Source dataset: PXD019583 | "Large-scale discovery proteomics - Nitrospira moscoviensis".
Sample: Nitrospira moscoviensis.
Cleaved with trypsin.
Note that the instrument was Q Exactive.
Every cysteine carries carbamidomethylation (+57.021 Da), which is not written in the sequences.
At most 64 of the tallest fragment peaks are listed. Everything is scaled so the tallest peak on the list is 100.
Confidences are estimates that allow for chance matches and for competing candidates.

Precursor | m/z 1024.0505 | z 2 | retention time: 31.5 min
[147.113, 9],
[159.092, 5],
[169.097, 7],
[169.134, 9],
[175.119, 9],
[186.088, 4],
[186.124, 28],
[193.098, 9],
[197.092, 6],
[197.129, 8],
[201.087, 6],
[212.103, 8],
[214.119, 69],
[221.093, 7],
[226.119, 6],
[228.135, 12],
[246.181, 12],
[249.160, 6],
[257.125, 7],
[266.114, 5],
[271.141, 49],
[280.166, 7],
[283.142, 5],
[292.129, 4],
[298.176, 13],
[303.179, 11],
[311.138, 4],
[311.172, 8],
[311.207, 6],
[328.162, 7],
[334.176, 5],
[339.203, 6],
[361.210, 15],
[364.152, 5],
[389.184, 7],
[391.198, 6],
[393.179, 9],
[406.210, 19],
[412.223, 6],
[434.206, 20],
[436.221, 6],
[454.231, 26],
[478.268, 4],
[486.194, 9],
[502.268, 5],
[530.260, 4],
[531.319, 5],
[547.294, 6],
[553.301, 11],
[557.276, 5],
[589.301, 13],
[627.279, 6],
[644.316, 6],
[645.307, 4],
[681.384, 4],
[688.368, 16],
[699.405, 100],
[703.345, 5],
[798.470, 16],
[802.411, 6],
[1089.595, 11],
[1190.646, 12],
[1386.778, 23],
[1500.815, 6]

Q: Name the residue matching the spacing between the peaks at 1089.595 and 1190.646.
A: They sit 101.051 apart, and that matches threonine (T) (residue mass 101.048).

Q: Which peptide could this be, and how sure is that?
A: NVGYINPVTYQVPAGIDVK
Probability correct: 99%

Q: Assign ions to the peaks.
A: 699.405 is y_7, 214.119 is b_2, 271.141 is b_3, 186.124 is a_2, 454.231 is int(PAGID), 1386.778 is y_13, 434.206 is b_4, 406.210 is a_4, 688.368 is int(PVTYQV), 798.470 is y_8, 361.210 is y_3, 298.176 is int(PVT), 589.301 is int(PVTYQ), 246.181 is y_2, 228.135 is int(IN), 1190.646 is y_11, 553.301 is int(PAGIDV), 1089.595 is y_10, 169.134 is int(PV-CO), 393.179 is int(TYQ), 147.113 is y_1, 193.098 is int(GY-CO), 311.172 is int(NPV), 212.103 is int(NP), 197.129 is int(PV), 280.166 is int(PVT-H2O), 169.097 is int(PA), 221.093 is int(GY), 1500.815 is y_14, 339.203 is int(PAGI), 412.223 is int(NPVT), 226.119 is int(PAG), 547.294 is b_5, 197.092 is b_2-NH3, 391.198 is int(YIN), 334.176 is int(GYI), 531.319 is y_5, 292.129 is int(YQ), 530.260 is b_5-NH3

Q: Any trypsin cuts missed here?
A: None.

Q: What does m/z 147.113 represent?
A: m/z 147.113 represents y_1, namely the last residue (K), charge 1+.